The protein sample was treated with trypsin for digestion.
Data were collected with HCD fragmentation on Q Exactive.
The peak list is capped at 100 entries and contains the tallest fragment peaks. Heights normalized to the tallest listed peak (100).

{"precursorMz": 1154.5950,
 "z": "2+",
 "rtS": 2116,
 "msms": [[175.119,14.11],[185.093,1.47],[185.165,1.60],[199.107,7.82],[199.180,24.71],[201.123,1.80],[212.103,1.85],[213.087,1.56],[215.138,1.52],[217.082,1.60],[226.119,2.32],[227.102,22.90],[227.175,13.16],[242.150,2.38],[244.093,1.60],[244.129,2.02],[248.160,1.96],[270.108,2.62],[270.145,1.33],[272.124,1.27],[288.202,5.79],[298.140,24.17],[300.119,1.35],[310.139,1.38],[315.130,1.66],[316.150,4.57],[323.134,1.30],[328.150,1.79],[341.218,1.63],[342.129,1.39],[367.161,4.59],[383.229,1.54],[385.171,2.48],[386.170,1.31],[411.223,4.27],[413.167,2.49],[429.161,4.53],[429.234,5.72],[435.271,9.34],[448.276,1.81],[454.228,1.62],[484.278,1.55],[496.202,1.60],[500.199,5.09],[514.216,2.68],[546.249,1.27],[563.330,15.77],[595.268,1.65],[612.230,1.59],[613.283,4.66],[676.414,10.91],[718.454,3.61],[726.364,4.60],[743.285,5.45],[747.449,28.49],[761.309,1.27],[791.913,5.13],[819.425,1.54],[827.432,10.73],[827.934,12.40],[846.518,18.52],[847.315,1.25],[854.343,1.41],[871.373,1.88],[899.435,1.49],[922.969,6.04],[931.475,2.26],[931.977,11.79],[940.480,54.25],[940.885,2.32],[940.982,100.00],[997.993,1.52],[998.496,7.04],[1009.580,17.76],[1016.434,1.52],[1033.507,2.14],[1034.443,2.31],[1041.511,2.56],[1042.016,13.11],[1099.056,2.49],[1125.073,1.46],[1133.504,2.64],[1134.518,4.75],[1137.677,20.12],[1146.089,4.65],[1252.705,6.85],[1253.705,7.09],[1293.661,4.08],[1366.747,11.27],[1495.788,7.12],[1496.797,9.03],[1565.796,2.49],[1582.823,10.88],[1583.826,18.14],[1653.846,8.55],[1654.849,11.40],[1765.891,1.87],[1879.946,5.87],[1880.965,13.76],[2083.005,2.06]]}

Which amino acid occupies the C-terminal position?
R (arginine).

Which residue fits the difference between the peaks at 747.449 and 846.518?
The interval measures 99.069 and matches valine (V), residue mass 99.068.

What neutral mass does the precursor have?
By the relation M = (m/z − 1.00728) × 2, M is 2307.175 Da.

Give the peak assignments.
y1 +R (175.12), y2 +L (288.20), y3 +F (435.27), y4 +Q (563.33), y5 +L (676.41), y6 +A (747.45), y7 +V (846.52), y8 +Y (1009.58), y9 +K (1137.68), y10 +D (1252.71), y11 +N (1366.75), y12 +E (1495.79), y13 +S (1582.82), y13++ (791.91), y14 +A (1653.85), y14++ (827.43), y16 +PE (1879.95), y16++ (940.48), y17++ +D (997.99), y18++ +S (1041.51), b2 +IL (227.18), b4 +SD (429.23), b7 +PEA (726.36), y13-NH3 (1565.80), y16-H2O++ (931.48), b4-H2O (411.22), a2 (199.18), parent-NH3++ (1146.09), int DP-CO (185.09), int PE-CO (199.11), int LS (201.12), int DP (213.09), int SE (217.08), int PE (227.10), int LQ (242.15), int EN (244.09), int DK (244.13), int PEA (298.14), int SDP (300.12), int LSD (316.15), int DPE (342.13), int PEAS (385.17), int DPEA (413.17), int SDPE (429.16), int PEASE (514.22), y14++ iso1 (827.93), y16++ iso1 (940.98), y10 iso1 (1253.71), y12 iso1 (1496.80), y13 iso1 (1583.83), y14 iso1 (1654.85)

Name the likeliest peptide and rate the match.
ILSDPEASENDKYVALQFLR (0.99)

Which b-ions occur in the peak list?
b2, b4 and b7.

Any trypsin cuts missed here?
It contains 1, located after K12.

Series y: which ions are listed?
y1, y2, y3, y4, y5, y6, y7, y8, y9, y10, y11, y12, y13, y14, y16, y17 and y18.